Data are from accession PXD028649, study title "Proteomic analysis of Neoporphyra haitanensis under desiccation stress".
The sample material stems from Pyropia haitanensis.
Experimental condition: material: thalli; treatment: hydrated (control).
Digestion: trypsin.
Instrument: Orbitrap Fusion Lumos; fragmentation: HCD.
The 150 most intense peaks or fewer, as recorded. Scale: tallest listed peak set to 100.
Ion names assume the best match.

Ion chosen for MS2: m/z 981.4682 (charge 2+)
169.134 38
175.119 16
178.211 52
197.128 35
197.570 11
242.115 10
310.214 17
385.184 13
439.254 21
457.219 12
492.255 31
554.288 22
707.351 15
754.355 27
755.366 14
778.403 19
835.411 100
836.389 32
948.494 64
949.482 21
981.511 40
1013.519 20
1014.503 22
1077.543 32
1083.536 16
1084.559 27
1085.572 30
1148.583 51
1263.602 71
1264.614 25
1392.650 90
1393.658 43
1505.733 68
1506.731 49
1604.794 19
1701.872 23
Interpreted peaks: 175.119 y1 | 492.255 y4 | 707.351 y6 | 778.403 y7 | 835.411 y8 | 948.494 y9 | 1077.543 y10 | 1148.583 y11 | 1263.602 y12 | 1392.650 y13 | 1505.733 y14 | 1604.794 y15 | 1701.872 y16 | 457.219 b4 | 310.214 internal PVL | 554.288 internal PVLED | 1264.614 y12 iso1 | 1393.658 y13 iso1 | 1506.731 y14 iso1
Peptide: EMPVLEDAEIGATNPYGR, probability 0.99
Formula: C84H132N22O30S
Error: +0.9 ppm
Bond coverage: 13 of 17
From protein: Uncharacterized protein (I4F81_002140, A0ACC3BNJ6)
Position in protein: 140-157
Stretches of unproven order: E1-M2, T13-N14, P15-G17